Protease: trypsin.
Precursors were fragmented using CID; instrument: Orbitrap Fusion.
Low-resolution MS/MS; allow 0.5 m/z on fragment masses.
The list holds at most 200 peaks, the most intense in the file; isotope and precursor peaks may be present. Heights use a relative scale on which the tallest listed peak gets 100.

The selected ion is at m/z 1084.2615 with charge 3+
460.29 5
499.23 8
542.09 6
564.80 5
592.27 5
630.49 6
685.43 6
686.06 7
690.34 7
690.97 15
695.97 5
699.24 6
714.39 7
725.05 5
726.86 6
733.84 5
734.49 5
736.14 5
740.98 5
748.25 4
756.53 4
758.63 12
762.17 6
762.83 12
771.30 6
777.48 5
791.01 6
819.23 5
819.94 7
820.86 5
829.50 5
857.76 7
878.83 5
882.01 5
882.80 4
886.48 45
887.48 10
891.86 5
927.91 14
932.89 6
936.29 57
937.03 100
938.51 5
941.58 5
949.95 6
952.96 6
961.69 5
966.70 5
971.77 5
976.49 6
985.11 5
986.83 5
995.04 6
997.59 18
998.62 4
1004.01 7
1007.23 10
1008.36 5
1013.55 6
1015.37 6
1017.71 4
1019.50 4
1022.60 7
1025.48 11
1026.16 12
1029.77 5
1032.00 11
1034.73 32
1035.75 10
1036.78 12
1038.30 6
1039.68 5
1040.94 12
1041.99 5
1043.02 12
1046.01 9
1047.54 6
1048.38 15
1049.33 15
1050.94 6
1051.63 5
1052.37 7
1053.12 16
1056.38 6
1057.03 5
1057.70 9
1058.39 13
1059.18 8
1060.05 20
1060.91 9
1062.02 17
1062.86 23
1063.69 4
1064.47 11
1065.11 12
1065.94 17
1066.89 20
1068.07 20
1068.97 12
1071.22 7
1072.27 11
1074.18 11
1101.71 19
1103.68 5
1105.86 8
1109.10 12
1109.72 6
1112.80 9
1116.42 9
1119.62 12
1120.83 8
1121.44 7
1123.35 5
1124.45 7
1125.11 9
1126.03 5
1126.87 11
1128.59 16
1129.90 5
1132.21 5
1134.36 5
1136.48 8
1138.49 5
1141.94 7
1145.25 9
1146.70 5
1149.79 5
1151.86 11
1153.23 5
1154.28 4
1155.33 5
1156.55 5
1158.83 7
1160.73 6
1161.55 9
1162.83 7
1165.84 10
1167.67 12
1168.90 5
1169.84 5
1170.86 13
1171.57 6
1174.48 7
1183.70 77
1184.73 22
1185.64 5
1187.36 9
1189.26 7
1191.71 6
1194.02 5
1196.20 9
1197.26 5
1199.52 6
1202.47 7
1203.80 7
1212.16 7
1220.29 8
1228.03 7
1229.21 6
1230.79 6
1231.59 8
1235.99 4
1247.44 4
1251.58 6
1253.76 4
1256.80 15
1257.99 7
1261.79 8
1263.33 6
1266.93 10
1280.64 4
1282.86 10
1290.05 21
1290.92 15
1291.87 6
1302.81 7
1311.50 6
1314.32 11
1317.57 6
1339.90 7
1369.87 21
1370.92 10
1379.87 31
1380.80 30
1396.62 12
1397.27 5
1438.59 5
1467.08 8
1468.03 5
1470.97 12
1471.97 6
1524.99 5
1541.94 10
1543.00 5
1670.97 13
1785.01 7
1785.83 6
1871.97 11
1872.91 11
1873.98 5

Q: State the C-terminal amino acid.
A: The residue is arginine (R).

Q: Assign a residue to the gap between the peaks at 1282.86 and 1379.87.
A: A residue mass of 97.05, that of proline (P), matches the observed gap of 97.01.

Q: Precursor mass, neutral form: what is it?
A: M = (m/z − 1.00728) × 3 = 3249.763 Da.

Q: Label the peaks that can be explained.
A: 460.29 = y4, 630.49 = y5 +K(+42.01), 758.63 = y6 +Q, 829.50 = y7 +A, 886.48 = y8 +G, 1183.70 = y11 +TPV, 1282.86 = y12 +V, 1379.87 = y13 +P, 1062.02 = y20 2+, 997.59 = b7, 1128.59 = b8 +M, 1256.80 = b9 +Q, 1369.87 = b10 +L, 1470.97 = b11 +T, 1541.94 = b12 +A, 1670.97 = b13 +E, 1785.01 = b14 +N, 1871.97 = b15 +S, 936.29 = b15 2+, 1034.73 = b17 2+ +PV, 1396.62 = b24 2+, 887.48 = y8 isotope, 998.62 = b7 isotope, 1184.73 = y11 isotope, 1257.99 = b9 isotope, 1370.92 = b10 isotope, 1380.80 = y13 isotope, 1471.97 = b11 isotope, 1543.00 = b12 isotope, 1785.83 = b14 isotope, 1872.91 = b15 isotope

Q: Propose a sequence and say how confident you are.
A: (+229.16)-QAIINDLMQLTAENSPVTPVGAQK(+42.01)TALR [99%]

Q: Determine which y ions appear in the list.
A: y4, y5, y6, y7, y8, y11, y12, y13 and y20.

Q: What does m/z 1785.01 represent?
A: m/z 1785.01 represents b14, namely the first 14 residues (QAIINDLMQLTAEN), charge 1+.